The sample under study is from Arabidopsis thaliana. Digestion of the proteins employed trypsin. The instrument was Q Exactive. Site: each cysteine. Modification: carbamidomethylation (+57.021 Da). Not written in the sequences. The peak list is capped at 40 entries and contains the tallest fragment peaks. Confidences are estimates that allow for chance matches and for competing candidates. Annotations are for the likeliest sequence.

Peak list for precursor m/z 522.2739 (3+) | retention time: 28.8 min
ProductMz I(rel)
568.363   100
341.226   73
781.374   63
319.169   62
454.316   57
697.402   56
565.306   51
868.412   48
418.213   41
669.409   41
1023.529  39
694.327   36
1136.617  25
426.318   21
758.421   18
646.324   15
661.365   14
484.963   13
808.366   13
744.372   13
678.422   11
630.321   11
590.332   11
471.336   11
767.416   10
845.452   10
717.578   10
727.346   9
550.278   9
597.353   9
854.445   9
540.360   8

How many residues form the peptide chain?
Length: 14 residues.

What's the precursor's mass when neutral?
1563.800 Da, from (m/z − 1.00728) × 3.

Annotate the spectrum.
b3 341.226, a4 426.318, b4 454.316, y5 565.306, b5 568.363, a6 669.409, y6 694.327, b6 697.402, b7-NH3 767.416, y7 781.374, b8-NH3 854.445, y8 868.412

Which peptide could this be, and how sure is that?
RAILNESSEFVGDK 0.99

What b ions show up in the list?
b3, b4, b5 and b6.

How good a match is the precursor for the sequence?
Expected m/z 522.2704; deviation +6.8 ppm.